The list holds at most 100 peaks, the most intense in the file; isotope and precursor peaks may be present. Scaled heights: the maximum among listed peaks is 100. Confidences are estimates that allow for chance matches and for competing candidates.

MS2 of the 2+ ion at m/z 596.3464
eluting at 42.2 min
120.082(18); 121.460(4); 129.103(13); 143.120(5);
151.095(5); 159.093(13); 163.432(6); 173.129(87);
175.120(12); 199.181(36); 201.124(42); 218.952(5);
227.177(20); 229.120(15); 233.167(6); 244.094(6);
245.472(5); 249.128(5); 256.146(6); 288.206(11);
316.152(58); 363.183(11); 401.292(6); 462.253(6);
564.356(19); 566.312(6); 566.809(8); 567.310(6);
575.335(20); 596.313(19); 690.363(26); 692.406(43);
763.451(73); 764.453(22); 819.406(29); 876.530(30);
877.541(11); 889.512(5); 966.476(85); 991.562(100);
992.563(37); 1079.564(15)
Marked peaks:
173.129  a2
175.120  y1
201.124  b2
229.120  int(LD)
288.206  y2
316.152  b3
401.292  y3
564.356  y4
692.406  y5
763.451  y6
764.453  y6 isotope
876.530  y7
991.562  y8
992.563  y8 isotope
Peptide matches:
* SLDLAQYLLR | 99%
Mods: none; Elemental formula: C54H90N14O16; Calculated mass: 1190.6659 Da; Precursor mass error: +10.3 ppm; Share of listed intensity explained: 58%; Stretches of unproven order: S1-L2
Likely also present: ILFEDLVMGR, 2+, precursor 596.82. Ions: b2 227.177, y3 363.183, y4 462.253, y5 575.335, y6 690.363, y7 819.406, y8 966.476, y9 1079.564

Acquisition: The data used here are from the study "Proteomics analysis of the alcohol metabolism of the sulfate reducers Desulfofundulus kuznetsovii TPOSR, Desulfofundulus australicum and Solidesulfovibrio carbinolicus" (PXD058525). Sample details: material: cells; genotype: wild type; treatment: electron donor: methanol; dose: 20 mM; medium: sulfate basal medium with cobalt and vitamin B12; time: mid-exponential phase. Peptides were generated by digestion with trypsin. The fragmentation method was HCD, and the measurements were made on Orbitrap Exploris 480.